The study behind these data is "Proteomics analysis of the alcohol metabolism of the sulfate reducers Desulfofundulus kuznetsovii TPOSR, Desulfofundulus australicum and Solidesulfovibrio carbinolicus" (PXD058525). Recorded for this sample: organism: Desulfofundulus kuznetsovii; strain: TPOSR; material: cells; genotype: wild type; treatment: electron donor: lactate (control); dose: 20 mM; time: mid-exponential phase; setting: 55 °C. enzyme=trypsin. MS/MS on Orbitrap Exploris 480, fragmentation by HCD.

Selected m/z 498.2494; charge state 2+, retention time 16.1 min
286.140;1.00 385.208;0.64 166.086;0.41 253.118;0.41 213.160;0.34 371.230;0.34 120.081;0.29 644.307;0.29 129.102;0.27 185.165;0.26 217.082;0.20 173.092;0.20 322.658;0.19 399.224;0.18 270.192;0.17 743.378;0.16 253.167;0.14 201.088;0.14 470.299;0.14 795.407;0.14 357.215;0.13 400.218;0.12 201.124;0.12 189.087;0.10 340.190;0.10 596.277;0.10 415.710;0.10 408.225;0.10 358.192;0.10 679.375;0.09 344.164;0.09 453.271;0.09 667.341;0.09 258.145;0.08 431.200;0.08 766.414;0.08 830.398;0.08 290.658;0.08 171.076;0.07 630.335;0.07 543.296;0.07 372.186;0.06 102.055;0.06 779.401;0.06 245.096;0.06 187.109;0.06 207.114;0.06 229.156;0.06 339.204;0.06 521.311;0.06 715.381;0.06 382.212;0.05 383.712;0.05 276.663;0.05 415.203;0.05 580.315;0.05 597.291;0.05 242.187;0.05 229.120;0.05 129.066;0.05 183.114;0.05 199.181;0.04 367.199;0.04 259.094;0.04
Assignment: AEKAPM(ox)VSF [0.90]; else AEKAP(ox)MVSF [0.10]
These differ only in where the modification sits.
PTMs: oxidation on M6 | Error: +4.9 ppm | Termini: one end was not made by the enzyme
Matched peaks (best match):
166.086 → y1
253.118 → y2
120.081 → F immonium
644.307 → b6
173.092 → a2
322.658 → b6(2+)
743.378 → b7
201.088 → b2
795.407 → y7
400.218 → b4
596.277 → y5
415.710 → b8(2+)
679.375 → b7-CH4SO
344.164 → internal PM(ox)V
431.200 → internal PM(ox)VS
766.414 → b8-CH4SO
830.398 → b8
372.186 → b7(2+)
102.055 → E immonium
715.381 → a7
382.212 → b4-H2O
415.203 → internal APM(ox)V